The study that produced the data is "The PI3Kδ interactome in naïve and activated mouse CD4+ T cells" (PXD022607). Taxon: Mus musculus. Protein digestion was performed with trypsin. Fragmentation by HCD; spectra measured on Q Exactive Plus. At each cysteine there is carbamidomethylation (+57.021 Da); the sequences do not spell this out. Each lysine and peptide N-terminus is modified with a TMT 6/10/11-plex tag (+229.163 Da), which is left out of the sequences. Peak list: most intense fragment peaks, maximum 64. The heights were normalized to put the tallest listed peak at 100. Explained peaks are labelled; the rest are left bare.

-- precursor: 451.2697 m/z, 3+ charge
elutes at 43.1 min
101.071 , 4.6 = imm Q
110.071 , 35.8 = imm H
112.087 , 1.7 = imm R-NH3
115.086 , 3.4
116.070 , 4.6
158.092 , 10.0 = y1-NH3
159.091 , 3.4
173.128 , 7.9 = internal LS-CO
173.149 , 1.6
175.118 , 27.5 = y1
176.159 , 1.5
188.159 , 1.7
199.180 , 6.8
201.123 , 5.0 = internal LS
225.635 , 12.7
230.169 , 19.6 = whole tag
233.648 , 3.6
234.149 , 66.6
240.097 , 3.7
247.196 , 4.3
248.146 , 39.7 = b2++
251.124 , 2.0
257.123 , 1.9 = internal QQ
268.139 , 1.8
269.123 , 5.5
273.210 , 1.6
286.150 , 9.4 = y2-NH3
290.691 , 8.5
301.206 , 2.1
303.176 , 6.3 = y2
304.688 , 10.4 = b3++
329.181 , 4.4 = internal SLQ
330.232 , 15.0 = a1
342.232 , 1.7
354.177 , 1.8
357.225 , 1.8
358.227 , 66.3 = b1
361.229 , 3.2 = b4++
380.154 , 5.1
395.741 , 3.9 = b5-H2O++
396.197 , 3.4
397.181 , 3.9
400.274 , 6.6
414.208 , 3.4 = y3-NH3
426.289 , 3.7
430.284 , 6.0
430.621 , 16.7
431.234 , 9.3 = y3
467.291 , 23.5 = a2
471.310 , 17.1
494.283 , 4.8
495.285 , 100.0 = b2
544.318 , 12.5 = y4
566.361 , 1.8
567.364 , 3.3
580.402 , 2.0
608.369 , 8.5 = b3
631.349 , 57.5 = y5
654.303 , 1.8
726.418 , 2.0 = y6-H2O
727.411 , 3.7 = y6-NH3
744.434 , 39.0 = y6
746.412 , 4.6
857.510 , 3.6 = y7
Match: QHLLSLQQR
Confidence in the match: very high, 99%
PTMs: only the fixed ones
Chemical formula: C56[13C]4H103N18[15N]O16
Matched intensity: 71%
Bonds covered: 8 of 8
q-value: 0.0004
Protein: YLP motif-containing protein 1 (Ylpm1, Q9R0I7)
Location: 251-259
Taxon: Mus musculus
Measured neutral mass: 1350.787 Da
Residues the ladder does not order: none